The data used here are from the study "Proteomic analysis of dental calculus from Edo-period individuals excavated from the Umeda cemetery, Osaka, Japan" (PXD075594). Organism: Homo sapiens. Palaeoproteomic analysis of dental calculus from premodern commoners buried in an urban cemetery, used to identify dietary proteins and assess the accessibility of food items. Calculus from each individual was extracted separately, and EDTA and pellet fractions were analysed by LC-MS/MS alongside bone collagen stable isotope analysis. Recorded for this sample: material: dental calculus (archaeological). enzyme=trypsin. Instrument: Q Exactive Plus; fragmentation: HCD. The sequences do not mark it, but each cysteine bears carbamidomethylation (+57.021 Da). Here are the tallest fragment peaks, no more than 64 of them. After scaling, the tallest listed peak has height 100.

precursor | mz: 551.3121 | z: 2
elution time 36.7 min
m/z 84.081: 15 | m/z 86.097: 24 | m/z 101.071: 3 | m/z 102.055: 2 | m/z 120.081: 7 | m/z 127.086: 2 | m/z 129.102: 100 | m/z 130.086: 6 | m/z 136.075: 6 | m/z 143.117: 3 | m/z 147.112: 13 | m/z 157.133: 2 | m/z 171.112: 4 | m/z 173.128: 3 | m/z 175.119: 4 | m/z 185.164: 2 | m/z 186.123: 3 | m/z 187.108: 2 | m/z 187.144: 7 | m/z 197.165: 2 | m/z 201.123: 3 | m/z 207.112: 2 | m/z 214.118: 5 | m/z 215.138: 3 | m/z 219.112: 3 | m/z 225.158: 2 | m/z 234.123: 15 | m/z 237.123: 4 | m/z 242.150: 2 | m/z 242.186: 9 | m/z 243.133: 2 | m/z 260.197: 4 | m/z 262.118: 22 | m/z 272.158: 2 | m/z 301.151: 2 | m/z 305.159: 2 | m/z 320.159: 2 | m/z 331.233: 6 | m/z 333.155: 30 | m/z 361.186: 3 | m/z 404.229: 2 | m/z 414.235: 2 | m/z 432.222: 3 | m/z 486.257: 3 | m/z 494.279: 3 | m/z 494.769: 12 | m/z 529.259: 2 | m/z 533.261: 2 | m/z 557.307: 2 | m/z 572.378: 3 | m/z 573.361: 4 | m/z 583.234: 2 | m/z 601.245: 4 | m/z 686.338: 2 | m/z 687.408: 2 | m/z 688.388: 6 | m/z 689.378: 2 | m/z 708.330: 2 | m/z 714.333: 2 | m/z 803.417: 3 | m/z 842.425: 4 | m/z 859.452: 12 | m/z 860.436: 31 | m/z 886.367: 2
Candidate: LKGDDLQ(deam)AIK 98%
PTMs: deamidation on Q7
Calculated mass: 1100.6077 Da
Precursor mass error: +1.7 ppm
Intensity explained: 56%
Measured neutral mass: 1100.610 Da
Marked peaks:
- K-NH3 immonium, 84.081
- L/I immonium, 86.097
- y1-H2O, 129.102
- y1-NH3, 130.086
- y1, 147.112
- b2-NH3, 225.158
- b2, 242.186
- y2, 260.197
- KGD internal, 301.151
- y3, 331.233
- b4, 414.235
- y9-NH3++, 486.257
- y9++, 494.769
- b5, 529.259
- y5, 573.361
- y6, 688.388
- y7, 803.417
- b8, 842.425
- y8, 860.436